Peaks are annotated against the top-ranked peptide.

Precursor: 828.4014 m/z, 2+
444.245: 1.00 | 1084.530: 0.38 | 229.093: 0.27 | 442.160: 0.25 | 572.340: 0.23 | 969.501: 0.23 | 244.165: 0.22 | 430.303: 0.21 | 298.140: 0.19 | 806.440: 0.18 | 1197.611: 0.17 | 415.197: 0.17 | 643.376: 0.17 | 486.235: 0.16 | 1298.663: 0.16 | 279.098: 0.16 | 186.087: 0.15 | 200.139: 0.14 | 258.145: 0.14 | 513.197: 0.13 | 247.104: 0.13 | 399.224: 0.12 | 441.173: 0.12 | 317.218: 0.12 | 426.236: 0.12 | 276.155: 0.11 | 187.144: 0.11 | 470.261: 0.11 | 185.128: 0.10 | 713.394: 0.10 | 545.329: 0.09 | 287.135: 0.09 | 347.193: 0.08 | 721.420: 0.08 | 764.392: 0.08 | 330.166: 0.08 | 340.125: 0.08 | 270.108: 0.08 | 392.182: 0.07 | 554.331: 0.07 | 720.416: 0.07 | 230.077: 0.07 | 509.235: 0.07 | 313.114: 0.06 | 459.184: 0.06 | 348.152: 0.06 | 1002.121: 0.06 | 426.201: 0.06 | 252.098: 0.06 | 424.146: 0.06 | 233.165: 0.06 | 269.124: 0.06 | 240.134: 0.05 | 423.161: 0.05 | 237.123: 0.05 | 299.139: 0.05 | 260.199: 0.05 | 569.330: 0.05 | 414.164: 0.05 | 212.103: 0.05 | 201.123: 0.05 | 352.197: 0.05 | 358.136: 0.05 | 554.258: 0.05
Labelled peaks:
mz,ion
444.245,y4
1084.530,y9
442.160,b5-17
572.340,y5
969.501,y8
298.140,int PAE
806.440,y7
1197.611,y10
643.376,y6
1298.663,y11
279.098,int DY
186.087,int GQ
200.139,int AK
258.145,y2-18
513.197,int DYYA
441.173,b5-18
426.236,y4-18
276.155,y2
287.135,int GQT
347.193,y3
330.166,y3-17
340.125,b4-18
392.182,int IDY
554.331,y5-18
230.077,b3
459.184,b5
269.124,int GQT-18
358.136,b4
554.258,b6-18
Proposed peptide: GDGQTIDYYAKPAEK
Match confidence: 99%
Modified residues: none | Explained intensity: 60% | Cleavages seen: 11 of 14 | Source protein: Large ribosomal subunit protein uL23 (rplW, Q8KAH4) | Residues: 86-100 | Protein's organism: Chlorobaculum tepidum | Precursor neutral mass: 1654.788 Da

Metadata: Source species: Chlorobaculum tepidum TLS. Sample conditions: material: whole cell lysate; time: 20 hours post incubation. Protease: trypsin. Fragmentation was carried out by HCD.